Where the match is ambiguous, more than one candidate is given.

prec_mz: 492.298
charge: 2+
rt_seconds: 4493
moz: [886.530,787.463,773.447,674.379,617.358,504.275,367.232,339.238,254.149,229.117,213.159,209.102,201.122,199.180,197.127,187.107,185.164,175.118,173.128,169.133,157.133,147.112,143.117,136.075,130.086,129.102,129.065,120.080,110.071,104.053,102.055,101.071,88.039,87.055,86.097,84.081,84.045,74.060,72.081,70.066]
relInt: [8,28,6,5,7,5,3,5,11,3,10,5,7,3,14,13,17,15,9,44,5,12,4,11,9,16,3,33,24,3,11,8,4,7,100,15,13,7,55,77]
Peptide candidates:
1. PVGLLLSER (confidence 0.99)
Intensity explained: 65%
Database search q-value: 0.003
Protein: Protein BCCIP homolog (BCCIP, A0A671Y4L9)
Location: 184-192
Taxon: Sparus aurata
Measured neutral mass: 982.581 Da
Residues the ladder does not order: L6-E8
Peak identities:
| m/z | ion |
|---|---|
| 175.12 | y1+ +R |
| 504.28 | y4+ +LSE |
| 617.36 | y5+ +L |
| 787.46 | y7+ +GL |
| 886.53 | y8+ +V |
| 197.13 | b2+ +PV |
| 254.15 | b3+ +G |
| 367.23 | b4+ +L |
| 169.13 | a2+ |
| 339.24 | a4+ |
| 173.13 | internal LS-CO |
| 201.12 | internal LS |
| 70.07 | immonium P |
| 72.08 | immonium V |
| 84.05 | immonium E-H2O |
| 86.10 | immonium L/I |
| 102.06 | immonium E |

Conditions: Origin (species): Sparus aurata. For digestion, trypsin was used. The mass spectrometer used for acquisition was Q Exactive.